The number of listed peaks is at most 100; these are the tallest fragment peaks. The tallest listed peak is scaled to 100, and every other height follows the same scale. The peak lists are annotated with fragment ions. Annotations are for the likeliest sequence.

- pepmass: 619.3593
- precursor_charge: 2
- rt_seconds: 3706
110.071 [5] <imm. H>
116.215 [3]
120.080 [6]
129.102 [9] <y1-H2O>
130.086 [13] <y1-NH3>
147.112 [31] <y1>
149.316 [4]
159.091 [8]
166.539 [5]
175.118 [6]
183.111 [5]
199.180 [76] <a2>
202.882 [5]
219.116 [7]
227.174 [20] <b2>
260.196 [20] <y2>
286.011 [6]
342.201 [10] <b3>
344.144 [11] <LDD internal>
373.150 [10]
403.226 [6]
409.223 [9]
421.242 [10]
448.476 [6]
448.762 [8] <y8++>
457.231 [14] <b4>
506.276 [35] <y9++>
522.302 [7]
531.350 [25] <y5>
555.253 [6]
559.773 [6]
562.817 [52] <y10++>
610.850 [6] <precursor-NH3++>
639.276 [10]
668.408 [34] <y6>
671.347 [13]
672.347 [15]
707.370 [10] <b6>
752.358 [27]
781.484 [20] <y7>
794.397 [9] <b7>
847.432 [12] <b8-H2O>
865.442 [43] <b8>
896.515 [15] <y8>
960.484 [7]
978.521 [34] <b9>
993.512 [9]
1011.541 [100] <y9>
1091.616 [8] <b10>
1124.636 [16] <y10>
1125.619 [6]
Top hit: LLDDLHSAILK
Conf.: very high
Could also be: none
Chemical formula: C56H96N14O17
Monoisotopic mass: 1236.7078 Da
Error: -3.0 ppm
Intensity explained: 76%
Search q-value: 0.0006
Taxon: Homo sapiens
Neutral mass: 1236.704 Da
Specificity: one end was not made by the enzyme

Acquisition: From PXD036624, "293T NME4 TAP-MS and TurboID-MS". The sample analysed here came from Homo sapiens. The sample: strain: HEK293T; material: cells; treatment: bait: NME4. Peptides were generated by digestion with trypsin. Fragmentation: HCD; instrument: Q Exactive HF.